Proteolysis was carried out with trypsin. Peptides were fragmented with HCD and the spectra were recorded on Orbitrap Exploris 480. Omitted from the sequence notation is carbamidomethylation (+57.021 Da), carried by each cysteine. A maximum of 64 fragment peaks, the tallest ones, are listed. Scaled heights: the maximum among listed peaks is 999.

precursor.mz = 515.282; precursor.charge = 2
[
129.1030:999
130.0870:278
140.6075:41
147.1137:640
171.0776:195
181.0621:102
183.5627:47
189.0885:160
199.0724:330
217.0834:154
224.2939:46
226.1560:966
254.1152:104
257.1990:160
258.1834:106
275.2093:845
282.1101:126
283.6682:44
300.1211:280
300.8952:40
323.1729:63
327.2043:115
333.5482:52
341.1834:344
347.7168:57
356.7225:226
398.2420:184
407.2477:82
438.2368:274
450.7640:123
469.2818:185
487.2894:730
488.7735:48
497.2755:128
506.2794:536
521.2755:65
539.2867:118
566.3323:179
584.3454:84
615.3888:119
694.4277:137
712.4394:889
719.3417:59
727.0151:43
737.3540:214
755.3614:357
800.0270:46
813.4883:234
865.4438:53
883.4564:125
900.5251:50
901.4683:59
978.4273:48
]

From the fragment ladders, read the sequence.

The precursor ion at m/z 515.282 carries charge 2+, so its neutral mass is 1028.549 Da.

y series, C-terminal end first, starting from the mass of water plus a proton (19.018):
y1 147.1137: +128.0959 = K
y2 275.2093: +128.0956 = K
y4 487.2894: +212.0801 = tentatively D + P, order unknown
y5 615.3888: +128.0994 = K
y6 712.4394: +97.0506 = P
y7 813.4883: +101.0489 = T
y8 900.5251: +87.0368 = S
The gap from the last y ion to the whole peptide (MH+) is 129.03, which corresponds to E

Start at 1.007 (a proton) and follow the b series from the N-terminus:
b2 217.0834: +216.0761 = tentatively D + T, or E + S, order unknown
b 755.3614: +538.2780 = a stretch of undetermined residues
b 883.4564: +128.0950 = K
Interval from the last b ion to the full peptide (MH+ less H2O): 128.09 = K

What the steps support is ESTPK[212.0801 Da]KK; they leave the rest open.

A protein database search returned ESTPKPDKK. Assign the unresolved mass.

212.0801: PD, 212.080 by calculation
Peptide mass: 1028.550 Da (calculated).

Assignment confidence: near certain
Annotation:
129.1030: y1-H2O
130.0870: y1-NH3
147.1137: y1
189.0885: a2
199.0724: b2-H2O
217.0834: b2
226.1560: internal PK
257.1990: y2-H2O
258.1834: y2-NH3
275.2093: y2
300.1211: b3-H2O
327.2043: internal TPK
341.1834: internal KPD
347.7168: y6-H2O++
356.7225: y6++
398.2420: y7-H2O++
407.2477: y7++
438.2368: internal PKPD
450.7640: y8++
469.2818: y4-H2O
487.2894: y4
506.2794: precursor-H2O++
566.3323: internal PKPDK
615.3888: y5
694.4277: y6-H2O
712.4394: y6
737.3540: b7-H2O
755.3614: b7
813.4883: y7
865.4438: b8-H2O
883.4564: b8
900.5251: y8